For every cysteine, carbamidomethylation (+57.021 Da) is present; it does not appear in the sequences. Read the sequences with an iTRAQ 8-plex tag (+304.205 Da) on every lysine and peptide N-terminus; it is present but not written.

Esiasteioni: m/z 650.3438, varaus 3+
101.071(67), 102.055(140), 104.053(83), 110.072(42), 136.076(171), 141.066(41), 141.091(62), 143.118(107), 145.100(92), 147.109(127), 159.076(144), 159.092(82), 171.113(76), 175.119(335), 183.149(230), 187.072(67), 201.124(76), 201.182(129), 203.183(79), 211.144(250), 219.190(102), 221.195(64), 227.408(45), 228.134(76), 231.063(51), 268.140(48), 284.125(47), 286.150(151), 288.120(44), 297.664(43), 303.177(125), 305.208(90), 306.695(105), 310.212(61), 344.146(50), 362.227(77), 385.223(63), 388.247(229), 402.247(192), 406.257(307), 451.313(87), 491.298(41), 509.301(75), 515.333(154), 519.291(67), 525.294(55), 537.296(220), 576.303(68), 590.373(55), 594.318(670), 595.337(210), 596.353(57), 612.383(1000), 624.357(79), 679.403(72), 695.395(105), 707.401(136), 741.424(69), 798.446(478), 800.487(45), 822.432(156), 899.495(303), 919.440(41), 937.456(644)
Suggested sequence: TMGIDDLTGEPLVQR
Match confidence: confident
PTMs: only the fixed ones
Molecular formula: C76[13C]7H141N22[15N]O28S
Theoretical neutral mass: 1948.0242 Da
Precursor mass error: -7.5 ppm
Matched intensity: 74%
Cleavages seen: 14 of 14
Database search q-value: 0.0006
Organism: Capra hircus
Interpreted peaks: Q immonium = 101.07, E immonium = 102.06, M immonium = 104.05, int. TG-H2O = 141.07, int. GI-CO = 143.12, int. TG = 159.08, int. GI = 171.11, y1+ = 175.12, int. PL-CO = 183.15, int. GE = 187.07, int. PL = 211.14, int. VQ = 228.13, int. DD = 231.06, int. GEP = 284.13, y2-NH3+ = 286.15, int. TGE = 288.12, y2+ = 303.18, y5++ = 306.70, int. PLV = 310.21, int. IDD = 344.15, y3-NH3+ = 385.22, y3+ = 402.25, b1+ = 406.26, a2+ = 509.30, y4+ = 515.33, b2-H2O+ = 519.29, b2+ = 537.30, b3+ = 594.32, y5+ = 612.38, b4+ = 707.40, y6+ = 741.42, y7+ = 798.45, b5+ = 822.43, y8+ = 899.50, b6-H2O+ = 919.44, b6+ = 937.46

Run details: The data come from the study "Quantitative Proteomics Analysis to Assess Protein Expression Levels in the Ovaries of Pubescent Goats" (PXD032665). The biological source of the sample is Capra hircus. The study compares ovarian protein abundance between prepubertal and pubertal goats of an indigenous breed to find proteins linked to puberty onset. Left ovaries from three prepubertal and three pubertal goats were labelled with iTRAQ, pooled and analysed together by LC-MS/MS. Conditions of this sample: strain: Anhui white goat; material: ovary; itraq mix: prepubertal and pubertal ovaries. Protease used: trypsin. The instrument used was Q Exactive HF.